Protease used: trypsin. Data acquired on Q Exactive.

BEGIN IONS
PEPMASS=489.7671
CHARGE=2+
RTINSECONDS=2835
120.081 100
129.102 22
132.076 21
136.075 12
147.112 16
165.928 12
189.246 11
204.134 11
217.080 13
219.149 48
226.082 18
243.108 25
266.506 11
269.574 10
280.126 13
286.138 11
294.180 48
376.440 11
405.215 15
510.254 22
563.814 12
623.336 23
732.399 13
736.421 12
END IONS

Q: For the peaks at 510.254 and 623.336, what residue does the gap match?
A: The distance between the peaks is 113.082, which fits the residue mass of leucine or isoleucine (L/I), 113.084.

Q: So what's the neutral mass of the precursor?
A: It is 977.520 Da, since (m/z − 1.00728) × 2 gives that value.

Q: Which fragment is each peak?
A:
- 147.112: y1 +K
- 294.180: y2 +F
- 510.254: y4 +SE
- 623.336: y5 +I
- 736.421: y6 +L
- 243.108: b2 +NQ
- 129.102: y1-H2O
- 405.215: y3-H2O
- 226.082: b2-NH3
- 217.080: int. SE
- 120.081: immonium F

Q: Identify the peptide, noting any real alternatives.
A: NQLISEFK - very high

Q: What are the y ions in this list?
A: y1, y2, y4, y5 and y6.

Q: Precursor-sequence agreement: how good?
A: Compared with the calculated m/z (489.7664), the error amounts to +1.5 ppm.

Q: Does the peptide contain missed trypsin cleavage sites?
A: Count: 0.